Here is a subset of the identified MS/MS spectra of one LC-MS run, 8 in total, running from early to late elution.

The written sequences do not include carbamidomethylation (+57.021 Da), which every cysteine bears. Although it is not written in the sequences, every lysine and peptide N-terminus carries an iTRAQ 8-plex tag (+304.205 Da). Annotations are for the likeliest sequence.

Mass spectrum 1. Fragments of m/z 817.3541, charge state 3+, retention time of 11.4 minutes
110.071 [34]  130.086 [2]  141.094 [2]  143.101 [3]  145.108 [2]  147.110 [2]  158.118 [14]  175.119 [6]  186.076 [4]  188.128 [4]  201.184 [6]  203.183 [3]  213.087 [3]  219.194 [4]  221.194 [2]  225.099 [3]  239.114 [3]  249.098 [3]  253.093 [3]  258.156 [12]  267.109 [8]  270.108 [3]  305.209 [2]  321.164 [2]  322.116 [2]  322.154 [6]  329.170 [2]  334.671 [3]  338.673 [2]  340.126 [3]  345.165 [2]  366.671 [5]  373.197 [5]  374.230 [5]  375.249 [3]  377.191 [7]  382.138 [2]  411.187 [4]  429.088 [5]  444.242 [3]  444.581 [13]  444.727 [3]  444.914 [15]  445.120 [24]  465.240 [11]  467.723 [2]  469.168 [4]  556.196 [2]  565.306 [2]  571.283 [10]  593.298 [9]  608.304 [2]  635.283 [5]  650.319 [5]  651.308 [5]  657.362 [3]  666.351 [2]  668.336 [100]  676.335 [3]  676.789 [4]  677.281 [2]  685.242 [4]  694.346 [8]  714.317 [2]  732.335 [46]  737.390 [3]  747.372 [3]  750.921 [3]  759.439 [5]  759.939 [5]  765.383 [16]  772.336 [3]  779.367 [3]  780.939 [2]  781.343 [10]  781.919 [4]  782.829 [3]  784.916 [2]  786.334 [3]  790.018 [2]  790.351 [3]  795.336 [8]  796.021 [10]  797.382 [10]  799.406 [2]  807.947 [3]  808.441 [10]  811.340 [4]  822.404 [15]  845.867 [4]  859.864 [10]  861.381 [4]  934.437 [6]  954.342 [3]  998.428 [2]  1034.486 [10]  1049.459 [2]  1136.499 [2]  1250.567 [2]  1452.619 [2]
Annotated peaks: 175.119 y1 +R, 322.154 y2 +M[Oxidation], 635.283 y5 +PSE, 732.335 y6 +P, 366.671 y6^2, 861.381 y7 +E, 998.428 y8 +H, 465.240 b1 +C, 593.298 b2 +Q, 694.346 b3 +T, 765.383 b4 +A, 822.404 b5 +G, 1034.486 b7 +PD, 1250.567 b9 +SE, 1452.619 b11 +SD, 795.336 b12^2 +H, 859.864 b13^2 +E, 258.156 y2-CH4SO, 571.283 y5-CH4SO, 668.336 y6-CH4SO, 714.317 y6-H2O, 334.671 y6-CH4SO^2, 797.382 y7-CH4SO, 934.437 y8-CH4SO, 1049.459 y9-CH4SO, 1136.499 y10-CH4SO, 676.335 b3-H2O, 747.372 b4-H2O, 786.334 b12-H2O^2, 565.306 a2, 666.351 a3, 737.390 a4, 796.021 parent-CH4SO^3, 811.340 parent-H2O^3, 270.108 internal-GPD, 322.116 internal-SDH-H2O, 340.126 internal-SDH, 382.138 internal-DHE, 411.187 internal-EPPS, 469.168 internal-ESDH, 110.071 immonium H, 305.209 tag ion
Top hit: CQTAGPDSESDHEPPSEM[Oxidation]R
Probability correct: 99%

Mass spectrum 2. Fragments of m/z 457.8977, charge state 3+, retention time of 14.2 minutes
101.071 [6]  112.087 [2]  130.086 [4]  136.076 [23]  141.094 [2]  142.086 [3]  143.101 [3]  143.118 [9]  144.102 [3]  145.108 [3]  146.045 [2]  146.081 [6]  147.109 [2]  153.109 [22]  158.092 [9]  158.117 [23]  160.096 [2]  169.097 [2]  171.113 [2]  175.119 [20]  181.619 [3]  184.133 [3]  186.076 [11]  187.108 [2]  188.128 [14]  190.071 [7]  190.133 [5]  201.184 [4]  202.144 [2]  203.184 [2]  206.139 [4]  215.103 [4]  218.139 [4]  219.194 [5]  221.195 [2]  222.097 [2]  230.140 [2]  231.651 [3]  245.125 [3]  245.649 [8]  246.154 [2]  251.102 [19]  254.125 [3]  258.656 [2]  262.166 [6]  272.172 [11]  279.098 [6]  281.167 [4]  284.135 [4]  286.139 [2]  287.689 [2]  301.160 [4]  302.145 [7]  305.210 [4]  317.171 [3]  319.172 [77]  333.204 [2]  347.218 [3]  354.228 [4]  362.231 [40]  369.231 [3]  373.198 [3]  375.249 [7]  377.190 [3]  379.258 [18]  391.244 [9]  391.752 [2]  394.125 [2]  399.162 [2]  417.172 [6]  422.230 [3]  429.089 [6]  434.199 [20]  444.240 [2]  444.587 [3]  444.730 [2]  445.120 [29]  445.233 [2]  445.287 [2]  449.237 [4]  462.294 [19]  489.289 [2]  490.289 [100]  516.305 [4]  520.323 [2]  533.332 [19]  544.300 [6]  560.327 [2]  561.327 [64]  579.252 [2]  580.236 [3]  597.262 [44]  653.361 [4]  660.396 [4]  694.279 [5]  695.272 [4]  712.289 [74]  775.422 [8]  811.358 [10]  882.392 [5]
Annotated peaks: 175.119 y1 +R, 319.172 y3 +GS, 434.199 y4 +D, 597.262 y5 +Y, 712.289 y6 +D, 811.358 y7 +V, 882.392 y8 +A, 362.231 b1 +G, 490.289 b2 +Q, 561.327 b3 +A, 660.396 b4 +V, 775.422 b5 +D, 158.092 y1-NH3, 245.125 y2-NH3, 301.160 y3-H2O, 302.145 y3-NH3, 417.172 y4-NH3, 579.252 y5-H2O, 580.236 y5-NH3, 694.279 y6-H2O, 544.300 b3-NH3, 462.294 a2, 533.332 a3, 143.118 internal-AV-CO, 171.113 internal-AV, 187.108 internal-VD-CO, 215.103 internal-VD, 251.102 internal-DY-CO, 279.098 internal-DY, 286.139 internal-AVD, 394.125 internal-DYD, 101.071 immonium Q, 112.087 immonium R-NH3, 136.076 immonium Y, 305.210 tag ion, 695.272 y6-H2O isotope
Top hit: GQAVDYDGSR
Probability correct: 99%

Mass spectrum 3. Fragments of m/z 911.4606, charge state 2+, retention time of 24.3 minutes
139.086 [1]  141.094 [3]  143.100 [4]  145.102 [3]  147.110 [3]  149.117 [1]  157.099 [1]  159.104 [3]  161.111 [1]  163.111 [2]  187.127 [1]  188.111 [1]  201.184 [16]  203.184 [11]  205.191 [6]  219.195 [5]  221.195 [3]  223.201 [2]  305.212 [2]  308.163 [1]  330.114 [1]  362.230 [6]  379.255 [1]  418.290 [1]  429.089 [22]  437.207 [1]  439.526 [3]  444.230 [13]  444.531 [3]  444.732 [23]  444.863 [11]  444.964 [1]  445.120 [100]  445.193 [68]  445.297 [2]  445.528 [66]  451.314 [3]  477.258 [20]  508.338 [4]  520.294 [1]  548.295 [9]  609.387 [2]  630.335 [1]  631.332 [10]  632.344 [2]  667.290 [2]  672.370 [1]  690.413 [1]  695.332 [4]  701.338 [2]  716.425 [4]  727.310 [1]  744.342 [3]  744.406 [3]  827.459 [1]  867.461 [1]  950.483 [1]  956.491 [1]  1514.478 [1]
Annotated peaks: 451.314 y1 +K, 508.338 y2 +G, 609.387 y3 +T, 867.461 y5 +EE, 362.230 b1 +G, 477.258 b2 +D, 548.295 b3 +A, 695.332 b4 +M[Oxidation], 631.332 b4-CH4SO, 744.406 b5-CH4SO, 520.294 a3, 305.212 tag ion, 632.344 b4-CH4SO isotope
Top hit: GDAM[Oxidation]IM[Oxidation]EETGK
Probability correct: 90%

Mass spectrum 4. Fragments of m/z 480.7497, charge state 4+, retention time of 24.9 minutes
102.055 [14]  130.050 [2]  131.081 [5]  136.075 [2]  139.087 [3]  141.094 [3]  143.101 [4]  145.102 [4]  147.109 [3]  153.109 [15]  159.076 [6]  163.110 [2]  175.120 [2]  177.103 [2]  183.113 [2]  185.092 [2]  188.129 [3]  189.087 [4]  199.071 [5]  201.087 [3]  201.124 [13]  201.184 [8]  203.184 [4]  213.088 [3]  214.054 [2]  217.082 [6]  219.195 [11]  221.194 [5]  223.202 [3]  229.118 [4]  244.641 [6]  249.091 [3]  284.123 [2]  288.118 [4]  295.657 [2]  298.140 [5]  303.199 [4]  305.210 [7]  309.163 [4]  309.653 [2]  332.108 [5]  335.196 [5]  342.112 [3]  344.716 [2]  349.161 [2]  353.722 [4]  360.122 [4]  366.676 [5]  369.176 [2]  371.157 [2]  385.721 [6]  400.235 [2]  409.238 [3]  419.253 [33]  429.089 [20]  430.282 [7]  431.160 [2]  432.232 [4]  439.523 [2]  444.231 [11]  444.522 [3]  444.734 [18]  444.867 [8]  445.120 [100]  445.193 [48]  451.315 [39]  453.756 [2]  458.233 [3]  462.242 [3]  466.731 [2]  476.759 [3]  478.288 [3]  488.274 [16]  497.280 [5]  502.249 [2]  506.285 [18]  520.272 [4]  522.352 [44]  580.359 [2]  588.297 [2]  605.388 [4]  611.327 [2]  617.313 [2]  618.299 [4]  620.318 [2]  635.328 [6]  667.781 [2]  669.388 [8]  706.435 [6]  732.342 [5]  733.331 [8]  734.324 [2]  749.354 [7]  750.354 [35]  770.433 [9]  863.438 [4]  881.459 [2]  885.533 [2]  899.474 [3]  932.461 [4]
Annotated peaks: 451.315 y1 +K, 522.352 y2 +A, 669.388 y3 +M[Oxidation], 335.196 y3^2, 770.433 y4 +T, 385.721 y4^2, 899.474 y5 +E, 419.253 b1 +N, 506.285 b2 +S, 635.328 b3 +E, 750.354 b4 +D, 863.438 b5 +L, 605.388 y3-CH4SO, 303.199 y3-CH4SO^2, 706.435 y4-CH4SO, 353.722 y4-CH4SO^2, 881.459 y5-H2O, 476.759 y6-H2O^2, 520.272 y7-H2O^2, 488.274 b2-H2O, 617.313 b3-H2O, 618.299 b3-NH3, 732.342 b4-H2O, 733.331 b4-NH3, 932.461 b6-H2O, 478.288 a2, 288.118 internal-SAE, 332.108 internal-SED, 445.193 internal-SEDL, 102.055 immonium E, 305.210 tag ion, 734.324 b4-NH3 isotope
Top hit: NSEDLSAETM[Oxidation]AK
Probability correct: 99%

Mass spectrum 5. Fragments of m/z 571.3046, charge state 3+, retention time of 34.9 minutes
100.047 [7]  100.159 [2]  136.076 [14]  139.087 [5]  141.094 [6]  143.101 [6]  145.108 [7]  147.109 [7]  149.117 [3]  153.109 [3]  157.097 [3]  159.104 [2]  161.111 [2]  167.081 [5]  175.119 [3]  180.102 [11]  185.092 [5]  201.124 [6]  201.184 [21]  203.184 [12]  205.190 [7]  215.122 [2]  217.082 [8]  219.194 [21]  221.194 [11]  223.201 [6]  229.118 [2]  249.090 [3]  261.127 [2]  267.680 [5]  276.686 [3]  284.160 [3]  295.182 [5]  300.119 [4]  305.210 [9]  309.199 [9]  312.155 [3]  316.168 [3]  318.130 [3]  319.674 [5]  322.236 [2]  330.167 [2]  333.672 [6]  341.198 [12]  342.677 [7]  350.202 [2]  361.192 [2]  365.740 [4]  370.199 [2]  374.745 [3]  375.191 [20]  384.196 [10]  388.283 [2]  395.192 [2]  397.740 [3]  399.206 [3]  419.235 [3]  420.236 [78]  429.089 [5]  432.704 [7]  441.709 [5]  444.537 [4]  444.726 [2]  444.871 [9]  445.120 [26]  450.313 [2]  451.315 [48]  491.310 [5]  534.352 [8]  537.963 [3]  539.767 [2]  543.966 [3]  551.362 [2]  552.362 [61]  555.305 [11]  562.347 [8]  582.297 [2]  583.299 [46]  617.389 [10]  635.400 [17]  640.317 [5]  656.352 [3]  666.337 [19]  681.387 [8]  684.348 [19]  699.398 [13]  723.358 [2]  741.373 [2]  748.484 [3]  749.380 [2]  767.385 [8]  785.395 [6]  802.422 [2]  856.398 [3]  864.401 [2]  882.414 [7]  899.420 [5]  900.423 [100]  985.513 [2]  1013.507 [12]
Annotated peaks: 451.315 y1 +K, 552.362 y2 +T, 276.686 y2^2, 699.398 y3 +M[Oxidation], 350.202 y3^2, 420.236 b1 +D, 583.299 b2 +Y, 684.348 b3 +T, 785.395 b4 +T, 900.423 b5 +D, 1013.507 b6 +L, 534.352 y2-H2O, 267.680 y2-H2O^2, 635.400 y3-CH4SO, 681.387 y3-H2O, 341.198 y3-H2O^2, 748.484 y4-CH4SO, 397.740 y4-H2O^2, 666.337 b3-H2O, 767.385 b4-H2O, 882.414 b5-H2O, 555.305 a2, 656.352 a3, 985.513 a6, 201.124 internal-DL-CO, 217.082 internal-TD, 229.118 internal-DL, 249.090 internal-M[Oxidation]T, 261.127 internal-LM[Oxidation], 300.119 internal-TTD-H2O, 312.155 internal-TDL-H2O, 318.130 internal-TTD, 330.167 internal-TDL, 136.076 immonium Y, 305.210 tag ion
Top hit: DYTTDLM[Oxidation]TK
Probability correct: 99%

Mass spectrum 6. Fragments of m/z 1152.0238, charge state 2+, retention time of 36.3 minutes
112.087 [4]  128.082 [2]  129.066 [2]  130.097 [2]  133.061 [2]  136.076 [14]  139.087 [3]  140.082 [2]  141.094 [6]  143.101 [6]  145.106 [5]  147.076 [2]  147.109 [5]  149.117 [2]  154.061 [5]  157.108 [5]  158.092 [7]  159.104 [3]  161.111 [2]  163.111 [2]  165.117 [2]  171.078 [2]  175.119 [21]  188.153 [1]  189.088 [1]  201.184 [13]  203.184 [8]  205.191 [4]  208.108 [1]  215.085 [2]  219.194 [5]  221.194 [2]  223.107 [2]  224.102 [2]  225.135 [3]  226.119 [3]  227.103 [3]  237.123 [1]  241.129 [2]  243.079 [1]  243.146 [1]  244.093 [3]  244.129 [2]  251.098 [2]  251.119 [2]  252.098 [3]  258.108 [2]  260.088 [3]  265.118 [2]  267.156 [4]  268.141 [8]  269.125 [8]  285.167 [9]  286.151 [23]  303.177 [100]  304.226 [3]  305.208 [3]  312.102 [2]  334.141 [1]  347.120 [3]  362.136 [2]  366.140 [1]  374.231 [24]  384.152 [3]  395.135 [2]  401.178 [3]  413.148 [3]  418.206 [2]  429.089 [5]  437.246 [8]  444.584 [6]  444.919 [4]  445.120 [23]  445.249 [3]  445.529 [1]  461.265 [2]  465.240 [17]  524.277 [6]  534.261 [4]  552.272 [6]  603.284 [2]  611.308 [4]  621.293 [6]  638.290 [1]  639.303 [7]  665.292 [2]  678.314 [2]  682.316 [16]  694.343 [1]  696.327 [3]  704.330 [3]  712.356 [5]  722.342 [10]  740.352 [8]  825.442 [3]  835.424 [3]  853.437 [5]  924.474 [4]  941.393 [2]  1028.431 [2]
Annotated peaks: 175.119 y1 +R, 303.177 y2 +Q, 418.206 y3 +D, 682.316 y5 +YT, 941.393 y8 +SGD, 1028.431 y9 +S, 465.240 b1 +C, 552.272 b2 +S, 639.303 b3 +S, 740.352 b4 +T, 853.437 b5 +L, 924.474 b6 +A, 157.108 y1-H2O, 158.092 y1-NH3, 285.167 y2-H2O, 286.151 y2-NH3, 401.178 y3-NH3, 665.292 y5-NH3, 534.261 b2-H2O, 621.293 b3-H2O, 722.342 b4-H2O, 835.424 b5-H2O, 437.246 a1, 524.277 a2, 611.308 a3, 712.356 a4, 825.442 a5, 171.078 internal-ST-H2O, 189.088 internal-ST, 223.107 internal-SY-CO, 237.123 internal-YT-CO, 244.093 internal-DQ, 251.098 internal-SY, 260.088 internal-SGD, 265.118 internal-YT, 347.120 internal-SSGD, 112.087 immonium R-NH3, 136.076 immonium Y, 305.208 tag ion
Top hit: CSSTLATSYSSGDYTDQR
Probability correct: 99%

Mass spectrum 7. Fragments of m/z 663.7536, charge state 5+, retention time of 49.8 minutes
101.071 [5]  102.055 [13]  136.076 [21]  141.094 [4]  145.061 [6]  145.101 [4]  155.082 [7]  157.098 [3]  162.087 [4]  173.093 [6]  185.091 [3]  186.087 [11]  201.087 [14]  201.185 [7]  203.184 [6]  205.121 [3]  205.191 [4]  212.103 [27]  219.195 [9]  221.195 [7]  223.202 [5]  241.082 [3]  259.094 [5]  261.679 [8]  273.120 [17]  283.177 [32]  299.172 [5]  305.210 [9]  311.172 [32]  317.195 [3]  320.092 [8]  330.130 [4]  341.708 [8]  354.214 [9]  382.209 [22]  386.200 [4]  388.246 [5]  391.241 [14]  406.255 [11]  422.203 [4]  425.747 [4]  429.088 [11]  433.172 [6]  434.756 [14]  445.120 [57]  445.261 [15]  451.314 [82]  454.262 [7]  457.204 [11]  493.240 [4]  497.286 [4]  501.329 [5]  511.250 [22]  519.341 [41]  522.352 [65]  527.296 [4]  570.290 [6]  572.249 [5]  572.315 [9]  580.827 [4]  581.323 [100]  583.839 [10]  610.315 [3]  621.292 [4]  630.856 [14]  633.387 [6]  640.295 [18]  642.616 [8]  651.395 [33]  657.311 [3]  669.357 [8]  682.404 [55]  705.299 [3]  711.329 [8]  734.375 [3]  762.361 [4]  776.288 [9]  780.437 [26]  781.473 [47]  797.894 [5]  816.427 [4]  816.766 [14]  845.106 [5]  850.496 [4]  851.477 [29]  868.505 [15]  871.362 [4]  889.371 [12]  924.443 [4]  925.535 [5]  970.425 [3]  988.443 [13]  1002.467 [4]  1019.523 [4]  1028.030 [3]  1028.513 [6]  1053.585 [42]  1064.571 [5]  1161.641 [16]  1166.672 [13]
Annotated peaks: 451.314 y1 +K, 522.352 y2 +A, 261.679 y2^2, 651.395 y3 +E, 780.437 y4 +E, 851.477 y5 +A, 1064.571 y8 +GGV, 1161.641 y9 +P, 581.323 y9^2, 630.856 y10^2 +V, 406.255 b1 +T, 519.341 b2 +I, 682.404 b3 +Y, 781.473 b4 +V, 868.505 b5 +S, 925.535 b6 +G, 1053.585 b7 +Q, 1166.672 b8 +I, 633.387 y3-H2O, 317.195 y3-H2O^2, 382.209 y4-NH3^2, 572.315 y9-H2O^2, 501.329 b2-H2O, 850.496 b5-H2O, 145.061 internal-SG, 155.082 internal-PG, 157.098 internal-GV, 173.093 internal-AE-CO, 185.091 internal-PS, 186.087 internal-GQ, 201.087 internal-AE, 212.103 internal-PGG, 241.082 internal-EE-H2O, 259.094 internal-EE, 273.120 internal-SGQ, 299.172 internal-GQI, 311.172 internal-VPGG, 320.092 internal-GM[Oxidation]D, 330.130 internal-AEE, 386.200 internal-SGQI, 433.172 internal-IGM[Oxidation]D, 457.204 internal-PSSGQ, 511.250 internal-PGGVAE, 570.290 internal-PSSGQL, 101.071 immonium Q, 102.055 immonium E, 136.076 immonium Y, 305.210 tag ion
Top hit: TIYVSGQIGM[Oxidation]DPSSGQLVPGGVAEEAK
Probability correct: 99%

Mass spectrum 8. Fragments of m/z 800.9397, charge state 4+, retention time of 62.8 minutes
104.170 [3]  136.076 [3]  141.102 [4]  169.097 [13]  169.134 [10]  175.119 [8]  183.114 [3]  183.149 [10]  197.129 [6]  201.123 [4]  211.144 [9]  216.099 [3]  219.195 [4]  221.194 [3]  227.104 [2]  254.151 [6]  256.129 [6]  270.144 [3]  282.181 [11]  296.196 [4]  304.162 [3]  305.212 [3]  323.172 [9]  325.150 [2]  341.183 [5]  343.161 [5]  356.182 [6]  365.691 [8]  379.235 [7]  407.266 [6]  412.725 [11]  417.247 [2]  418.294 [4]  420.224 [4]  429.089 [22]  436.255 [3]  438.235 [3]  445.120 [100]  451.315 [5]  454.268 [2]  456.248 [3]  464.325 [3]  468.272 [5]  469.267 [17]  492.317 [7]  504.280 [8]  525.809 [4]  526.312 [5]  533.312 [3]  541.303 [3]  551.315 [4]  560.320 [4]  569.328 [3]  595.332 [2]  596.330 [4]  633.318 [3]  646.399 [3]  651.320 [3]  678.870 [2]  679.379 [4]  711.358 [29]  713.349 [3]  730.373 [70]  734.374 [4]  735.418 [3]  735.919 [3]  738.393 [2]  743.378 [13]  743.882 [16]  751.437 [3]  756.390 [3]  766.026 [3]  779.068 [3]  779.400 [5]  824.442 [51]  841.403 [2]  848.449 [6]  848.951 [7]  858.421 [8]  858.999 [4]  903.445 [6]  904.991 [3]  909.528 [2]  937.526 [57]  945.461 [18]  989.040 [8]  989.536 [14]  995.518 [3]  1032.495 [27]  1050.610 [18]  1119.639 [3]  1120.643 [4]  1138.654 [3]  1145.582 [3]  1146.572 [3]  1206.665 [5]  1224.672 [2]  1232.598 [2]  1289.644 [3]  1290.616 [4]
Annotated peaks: 175.119 y1 +R, 304.162 y2 +E, 417.247 y3 +L, 504.280 y4 +S, 633.318 y5 +E, 730.373 y6 +P, 365.691 y6^2, 858.421 y7 +Q, 945.461 y8 +S, 1032.495 y9 +S, 1145.582 y10 +L, 1232.598 y11 +S, 1289.644 y12 +G, 743.378 y14^2 +PV, 848.449 y16^2 +PL, 904.991 y17^2 +L, 989.040 y19^2 +PA, 468.272 b1 +Y, 596.330 b2 +Q, 711.358 b3 +D, 824.442 b4 +L, 937.526 b5 +L, 1050.610 b6 +I, 1224.672 b8 +SS, 713.349 y6-NH3, 841.403 y7-NH3, 734.374 y14-H2O^2, 1119.639 b7-H2O, 1206.665 b8-H2O, 909.528 a5, 141.102 internal-PA-CO, 169.097 internal-PA, 169.134 internal-PV-CO, 183.114 internal-IS-H2O, 183.149 internal-LP-CO, 197.129 internal-PV, 201.123 internal-IS, 211.144 internal-LP, 216.099 internal-SQ, 227.104 internal-PE, 254.151 internal-PVG, 256.129 internal-SPA, 282.181 internal-PAL, 341.183 internal-PVGS, 343.161 internal-SSPA, 379.235 internal-PALP, 407.266 internal-PLPV, 454.268 internal-PVGSL, 492.317 internal-PALPL, 541.303 internal-PVGSLS, 551.315 internal-PLPVGS, 136.076 immonium Y, 305.212 tag ion, 743.882 y14^2 isotope, 848.951 y16^2 isotope, 989.536 y19^2 isotope, 1120.643 b7-H2O isotope, 1146.572 y10 isotope
Top hit: YQDLLISSPALPLPVGSLSSQPESLER
Probability correct: 99%

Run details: Species sampled: Rattus rattus. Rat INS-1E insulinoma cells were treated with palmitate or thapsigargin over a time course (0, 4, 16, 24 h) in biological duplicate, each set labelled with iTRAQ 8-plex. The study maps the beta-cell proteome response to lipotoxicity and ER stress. The sample: material: INS-1E insulinoma cells; strain: INS-1E. Proteins were cut into peptides with trypsin. Spectra from LTQ Orbitrap Velos, fragmentation method HCD.